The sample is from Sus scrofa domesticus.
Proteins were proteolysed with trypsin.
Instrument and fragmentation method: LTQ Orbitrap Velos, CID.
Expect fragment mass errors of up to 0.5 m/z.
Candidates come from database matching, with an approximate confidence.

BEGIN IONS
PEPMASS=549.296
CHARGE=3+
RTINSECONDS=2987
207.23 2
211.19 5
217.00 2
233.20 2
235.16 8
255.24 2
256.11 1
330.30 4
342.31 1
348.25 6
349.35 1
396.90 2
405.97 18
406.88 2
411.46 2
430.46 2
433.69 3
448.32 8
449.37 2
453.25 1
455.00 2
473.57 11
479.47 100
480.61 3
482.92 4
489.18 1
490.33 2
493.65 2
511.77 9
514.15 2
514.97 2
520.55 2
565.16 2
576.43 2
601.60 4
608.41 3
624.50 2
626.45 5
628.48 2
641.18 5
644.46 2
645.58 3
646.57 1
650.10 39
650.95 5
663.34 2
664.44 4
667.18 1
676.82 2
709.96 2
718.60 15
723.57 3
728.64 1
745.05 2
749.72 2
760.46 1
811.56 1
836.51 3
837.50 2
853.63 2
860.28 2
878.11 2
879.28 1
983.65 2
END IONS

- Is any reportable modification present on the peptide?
  No, none.

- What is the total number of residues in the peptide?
  14 residues.

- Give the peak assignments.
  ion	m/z
y4	448.32
y5	576.43
y7^2	405.97
y10^2	601.60
y11^2	650.10
y12^2	718.60
y12^3	479.47
y13^3	511.77
b2	211.19
b3	348.25
b5	608.41
b7	836.51
y12-H2O^3	473.57
b3-H2O	330.30
y4 isotope	449.37
b7 isotope	837.50

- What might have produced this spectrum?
  * LPHPYLDFSKPGFK | 99%

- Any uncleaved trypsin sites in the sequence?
  No, none.

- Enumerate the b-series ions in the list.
  b2, b3, b5 and b7.

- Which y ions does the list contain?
  y4, y5, y7, y10, y11, y12 and y13.